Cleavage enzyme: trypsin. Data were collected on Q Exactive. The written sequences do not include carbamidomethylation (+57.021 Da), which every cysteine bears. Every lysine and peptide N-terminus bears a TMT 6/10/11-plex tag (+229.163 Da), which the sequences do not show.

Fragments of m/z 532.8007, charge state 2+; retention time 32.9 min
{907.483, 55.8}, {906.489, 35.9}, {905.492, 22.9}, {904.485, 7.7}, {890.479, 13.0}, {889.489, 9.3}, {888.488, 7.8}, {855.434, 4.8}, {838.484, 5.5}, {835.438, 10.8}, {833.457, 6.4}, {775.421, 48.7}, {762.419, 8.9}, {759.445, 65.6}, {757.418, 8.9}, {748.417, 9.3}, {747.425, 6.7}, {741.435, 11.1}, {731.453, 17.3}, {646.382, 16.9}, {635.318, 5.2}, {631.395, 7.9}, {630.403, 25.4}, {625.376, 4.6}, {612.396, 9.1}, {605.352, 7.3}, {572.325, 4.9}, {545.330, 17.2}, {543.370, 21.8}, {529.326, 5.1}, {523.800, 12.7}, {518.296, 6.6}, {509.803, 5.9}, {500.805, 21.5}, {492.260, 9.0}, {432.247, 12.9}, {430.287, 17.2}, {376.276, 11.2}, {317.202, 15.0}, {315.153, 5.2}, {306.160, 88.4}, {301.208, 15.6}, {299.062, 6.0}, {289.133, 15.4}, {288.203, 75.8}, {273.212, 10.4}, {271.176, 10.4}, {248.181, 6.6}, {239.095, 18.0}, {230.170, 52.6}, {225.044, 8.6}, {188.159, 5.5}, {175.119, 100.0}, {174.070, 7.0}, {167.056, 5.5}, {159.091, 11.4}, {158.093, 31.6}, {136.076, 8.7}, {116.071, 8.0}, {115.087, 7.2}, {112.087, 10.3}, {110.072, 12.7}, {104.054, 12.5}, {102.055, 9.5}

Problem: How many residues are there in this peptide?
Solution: Its length is 7 residues.

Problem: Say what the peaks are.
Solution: 102.055 = immonium E; 104.054 = immonium M; 112.087 = immonium R-NH3; 158.093 = y1-NH3; 175.119 = y1; 230.170 = tag ion; 289.133 = y2-NH3; 306.160 = y2; 317.202 = b1; 430.287 = b2; 523.800 = precursor-H2O++; 543.370 = b3; 612.396 = b4-H2O; 630.403 = b4; 635.318 = y5; 731.453 = a5; 741.435 = b5-H2O; 759.445 = b5; 890.479 = b6

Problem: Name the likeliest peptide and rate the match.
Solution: SLLSEMR, probable, 95%
Likely also present: AMLTELR, 2+, precursor 531.81. Ions: 288.203 = y2; 432.247 = b2; 518.296 = y4; 545.330 = b3; 646.382 = b4; 762.419 = y6; 775.421 = b5